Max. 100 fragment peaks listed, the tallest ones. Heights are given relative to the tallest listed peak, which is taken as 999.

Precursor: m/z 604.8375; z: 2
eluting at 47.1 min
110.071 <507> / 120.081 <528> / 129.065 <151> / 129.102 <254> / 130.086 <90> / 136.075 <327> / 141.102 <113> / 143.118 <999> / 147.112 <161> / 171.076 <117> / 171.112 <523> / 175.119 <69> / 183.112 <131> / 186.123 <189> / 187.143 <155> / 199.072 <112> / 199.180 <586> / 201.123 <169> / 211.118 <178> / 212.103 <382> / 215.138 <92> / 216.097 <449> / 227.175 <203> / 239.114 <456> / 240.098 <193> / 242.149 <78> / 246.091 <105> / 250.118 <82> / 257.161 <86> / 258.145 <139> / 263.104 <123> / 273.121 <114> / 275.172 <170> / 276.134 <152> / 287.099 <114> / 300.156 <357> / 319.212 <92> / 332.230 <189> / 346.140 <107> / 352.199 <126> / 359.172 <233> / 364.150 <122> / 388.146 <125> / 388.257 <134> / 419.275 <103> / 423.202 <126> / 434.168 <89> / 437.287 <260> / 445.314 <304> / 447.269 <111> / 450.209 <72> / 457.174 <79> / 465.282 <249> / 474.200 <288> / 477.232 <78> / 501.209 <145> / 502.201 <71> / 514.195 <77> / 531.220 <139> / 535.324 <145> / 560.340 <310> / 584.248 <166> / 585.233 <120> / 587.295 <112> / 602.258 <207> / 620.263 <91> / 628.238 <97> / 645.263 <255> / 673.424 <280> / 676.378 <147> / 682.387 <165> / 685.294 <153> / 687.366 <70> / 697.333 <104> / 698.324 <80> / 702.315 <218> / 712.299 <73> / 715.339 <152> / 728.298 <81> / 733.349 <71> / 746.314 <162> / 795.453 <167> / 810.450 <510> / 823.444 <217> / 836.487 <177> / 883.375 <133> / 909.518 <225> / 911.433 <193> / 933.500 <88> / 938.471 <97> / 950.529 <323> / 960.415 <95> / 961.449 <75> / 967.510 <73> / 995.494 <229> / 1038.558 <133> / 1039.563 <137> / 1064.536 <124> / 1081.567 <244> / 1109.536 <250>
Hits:
* GIEVGAFFIQK (99%)
Formula: C58H89N13O15
Monoisotopic mass: 1207.6601 Da
Precursor error: +0.3 ppm
Matched intensity: 27%
Cleavages seen: 8 of 10
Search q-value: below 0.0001
Protein: Suppressor of glycerol defect protein 1 (SGD1, Q06132)
Protein positions: 407-417
Precursor neutral mass: 1207.660 Da
Residues whose order the peaks leave open: G1-I2, G5-A6
Annotated peaks: 147.112 [y1], 275.172 [y2], 388.257 [y3], 535.324 [y4], 682.387 [y5], 810.450 [y7], 909.518 [y8], 1038.558 [y9], 171.112 [b2], 300.156 [b3], 129.102 [y1-H2O], 130.086 [y1-NH3], 257.161 [y2-H2O], 258.145 [y2-NH3], 143.118 [a2], 276.134 [GAF internal], 423.202 [GAFF internal], 120.081 [imm. F], 1039.563 [y9 iso1]

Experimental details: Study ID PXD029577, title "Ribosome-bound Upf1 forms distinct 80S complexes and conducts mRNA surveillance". Sample origin: Saccharomyces cerevisiae. Conditions of this sample: method: Orbitrap Fusion Lumos, C-terminal FLAG tag dataset. The proteins had been digested by trypsin.